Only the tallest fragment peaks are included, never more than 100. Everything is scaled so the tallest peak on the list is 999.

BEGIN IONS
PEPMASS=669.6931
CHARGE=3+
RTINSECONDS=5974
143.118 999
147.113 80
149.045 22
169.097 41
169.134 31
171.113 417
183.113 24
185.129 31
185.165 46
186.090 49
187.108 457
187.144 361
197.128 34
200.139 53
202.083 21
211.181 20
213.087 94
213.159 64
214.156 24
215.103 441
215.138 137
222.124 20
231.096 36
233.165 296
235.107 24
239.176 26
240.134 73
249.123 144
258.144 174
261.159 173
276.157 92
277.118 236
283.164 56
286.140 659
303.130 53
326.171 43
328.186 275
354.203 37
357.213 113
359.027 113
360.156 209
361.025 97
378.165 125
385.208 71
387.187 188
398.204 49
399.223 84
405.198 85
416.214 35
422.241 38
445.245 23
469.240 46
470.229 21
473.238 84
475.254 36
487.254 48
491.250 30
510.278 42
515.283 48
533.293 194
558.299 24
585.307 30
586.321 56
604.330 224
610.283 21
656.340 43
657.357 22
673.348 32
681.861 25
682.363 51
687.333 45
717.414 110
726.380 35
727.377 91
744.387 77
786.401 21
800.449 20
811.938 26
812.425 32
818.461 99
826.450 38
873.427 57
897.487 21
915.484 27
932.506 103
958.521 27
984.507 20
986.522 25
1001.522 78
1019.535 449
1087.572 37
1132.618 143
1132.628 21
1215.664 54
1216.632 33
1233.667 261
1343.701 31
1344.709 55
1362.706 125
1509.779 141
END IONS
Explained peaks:
147.11 → y1 +K
276.16 → y2 +E
405.20 → y3 +E
533.29 → y4 +K
604.33 → y5 +A
717.41 → y6 +L
818.46 → y7 +T
932.51 → y8 +N
1019.54 → y9 +S
1132.62 → y10 +I
1233.67 → y11 +T
1362.71 → y12 +E
681.86 → y12++
1509.78 → y13 +F
811.94 → y14++ +L
171.11 → b2 +AV
286.14 → b3 +D
385.21 → b4 +V
387.19 → y3-H2O
515.28 → y4-H2O
586.32 → y5-H2O
800.45 → y7-H2O
915.48 → y8-NH3
1001.52 → y9-H2O
558.30 → y10-NH3++
1215.66 → y11-H2O
1216.63 → y11-NH3
1344.71 → y12-H2O
673.35 → y12-NH3++
143.12 → a2
258.14 → a3
357.21 → a4
185.13 → LA internal
185.17 → VL-CO internal
187.11 → VD-CO internal
187.14 → TI-CO internal
197.13 → TI-H2O internal
200.14 → AK internal
202.08 → SN internal
213.09 → ET-H2O internal
213.16 → VL internal
215.10 → VD internal
215.14 → TI internal
231.10 → ET internal
233.17 → LF-CO internal
249.12 → FE-CO internal
261.16 → LF internal
277.12 → FE internal
303.13 → SNT internal
328.19 → DVL internal
360.16 → FET-H2O internal
378.17 → FET internal
416.21 → TISN internal
475.25 → DVLF internal
491.25 → LFET internal
Peptide: AVDVLFETISNTLAKEEK (confidence 0.99)
PTMs: none; Elemental formula: C89H147N21O31; Mass error: +0.1 ppm; Explained intensity: 82%; Cleavages seen: 16 of 17; Measured neutral mass: 2006.057 Da; Residues the ladder does not order: A1-V2

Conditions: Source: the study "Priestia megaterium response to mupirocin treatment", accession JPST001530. Source species: Priestia megaterium NBRC 15308 = ATCC 14581. Experimental condition: strain: NBRC 15308 (ATCC 14581). For digestion, trypsin was used. Acquisition instrument: Q Exactive.